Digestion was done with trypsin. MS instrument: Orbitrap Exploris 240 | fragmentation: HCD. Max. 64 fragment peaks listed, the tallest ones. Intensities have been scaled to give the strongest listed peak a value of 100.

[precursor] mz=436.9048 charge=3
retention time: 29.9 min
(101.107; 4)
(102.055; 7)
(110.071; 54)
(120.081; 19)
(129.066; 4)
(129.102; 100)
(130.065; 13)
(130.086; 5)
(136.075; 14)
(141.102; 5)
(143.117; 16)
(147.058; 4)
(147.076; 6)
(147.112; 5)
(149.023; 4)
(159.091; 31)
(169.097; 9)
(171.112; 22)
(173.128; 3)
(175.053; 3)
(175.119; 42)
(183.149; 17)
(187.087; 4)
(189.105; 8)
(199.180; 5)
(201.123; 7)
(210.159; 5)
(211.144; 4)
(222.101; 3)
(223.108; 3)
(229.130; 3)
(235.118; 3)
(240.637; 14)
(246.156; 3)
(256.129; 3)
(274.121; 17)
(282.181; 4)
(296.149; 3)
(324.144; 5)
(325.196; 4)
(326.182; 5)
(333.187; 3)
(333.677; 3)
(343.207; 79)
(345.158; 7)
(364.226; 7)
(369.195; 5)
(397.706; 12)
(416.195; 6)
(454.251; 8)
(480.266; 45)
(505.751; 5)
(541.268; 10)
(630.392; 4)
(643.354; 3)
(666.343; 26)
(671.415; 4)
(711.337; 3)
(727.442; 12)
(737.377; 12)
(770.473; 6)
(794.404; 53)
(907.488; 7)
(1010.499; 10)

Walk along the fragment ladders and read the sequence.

Precursor m/z 436.9048 at 3+ works out to 1307.693 Da neutral mass.

y series (read from the C-terminus; start 19.018, water plus a proton):
y1 175.119: +156.101 = R
y2 246.156: +71.037 = A
y3 343.207: +97.051 = P
y4 480.266: +137.059 = H
y5 666.343: +186.077 = W
y6 737.377: +71.034 = A
y7 794.404: +57.027 = G
y8 907.488: +113.084 = L/I
y9 1010.499: +103.011 = C
End of the y ladder to MH+: 298.20 = a stretch that the mass alone does not identify

Result: [298.20]CLGAWHPAR, incomplete where a mass is shown. Read L as L or I.

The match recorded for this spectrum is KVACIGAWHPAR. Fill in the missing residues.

The gap of 298.20 is KVA, calculated 298.200.
Peptide mass: 1307.692 Da (calculated).

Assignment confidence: very strong, 99%
Peak annotations: 101.11 a1, 110.07 imm(H), 129.07 internal-GA, 141.10 b3-18^2, 143.12 internal-VA-28, 147.06 internal-AC-28, 159.09 imm(W), 169.10 internal-PA, 171.11 internal-VA, 175.05 internal-AC, 175.12 y1, 210.16 b2-18, 211.14 b2-17, 229.13 y2-17, 235.12 internal-HP, 240.64 y4^2, 246.16 y2, 274.12 internal-VAC, 282.18 b3-17, 296.15 internal-WH-28, 324.14 internal-WH, 325.20 y3-18, 326.18 y3-17, 333.68 y5^2, 343.21 y3, 345.16 internal-ACIG, 369.20 y6^2, 397.71 y7^2, 454.25 y8^2, 480.27 y4, 505.75 y9^2, 541.27 y10^2, 643.35 b7, 666.34 y5, 737.38 y6, 794.40 y7, 907.49 y8, 1010.50 y9